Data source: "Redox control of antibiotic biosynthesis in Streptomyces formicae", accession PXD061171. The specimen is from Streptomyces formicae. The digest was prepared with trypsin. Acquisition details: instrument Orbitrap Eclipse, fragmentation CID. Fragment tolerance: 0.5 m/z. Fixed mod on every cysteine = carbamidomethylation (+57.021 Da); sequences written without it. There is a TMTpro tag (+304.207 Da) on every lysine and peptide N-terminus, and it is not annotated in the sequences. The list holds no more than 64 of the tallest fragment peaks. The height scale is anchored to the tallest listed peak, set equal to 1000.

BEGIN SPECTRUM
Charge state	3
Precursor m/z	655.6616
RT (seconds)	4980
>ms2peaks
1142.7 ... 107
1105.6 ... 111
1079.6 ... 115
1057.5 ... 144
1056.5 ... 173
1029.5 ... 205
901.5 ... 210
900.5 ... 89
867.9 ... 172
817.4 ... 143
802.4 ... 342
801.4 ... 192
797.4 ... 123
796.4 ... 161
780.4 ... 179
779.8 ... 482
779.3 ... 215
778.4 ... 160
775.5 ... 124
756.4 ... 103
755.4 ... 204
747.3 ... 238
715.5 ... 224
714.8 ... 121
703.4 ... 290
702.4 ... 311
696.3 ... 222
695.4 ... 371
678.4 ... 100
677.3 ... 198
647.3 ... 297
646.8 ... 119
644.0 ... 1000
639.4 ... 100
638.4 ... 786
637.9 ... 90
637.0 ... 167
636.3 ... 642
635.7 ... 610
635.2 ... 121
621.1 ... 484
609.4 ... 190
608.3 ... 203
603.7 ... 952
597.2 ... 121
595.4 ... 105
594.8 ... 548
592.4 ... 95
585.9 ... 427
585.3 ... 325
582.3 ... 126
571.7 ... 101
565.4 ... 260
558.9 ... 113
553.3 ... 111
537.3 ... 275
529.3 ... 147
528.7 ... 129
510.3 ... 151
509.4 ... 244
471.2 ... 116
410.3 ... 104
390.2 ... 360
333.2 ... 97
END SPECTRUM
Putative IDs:
* SAEYWDLTGTFGTGR (confidence 0.99)
PTMs: only the fixed ones
Chemical formula: C82[13C]7H130N20[15N]2O28
Calculated mass: 1963.9600 Da
Mass error: +1.5 ppm
Taxon: Streptomyces formicae
Neutral mass: 1963.963 Da
Order taken from the database: S1-E3, W5-D6, T13-R15
Peak annotations:
* 333.2 = y3
* 390.2 = y4
* 537.3 = y5
* 585.3 = b7(2+)
* 592.4 = b3
* 636.3 = b8(2+)
* 638.4 = y6
* 639.4 = y6 13C
* 695.4 = y7
* 714.8 = b10(2+)
* 755.4 = b4
* 756.4 = b4 13C
* 796.4 = y8
* 1056.5 = b6
* 1057.5 = b6 13C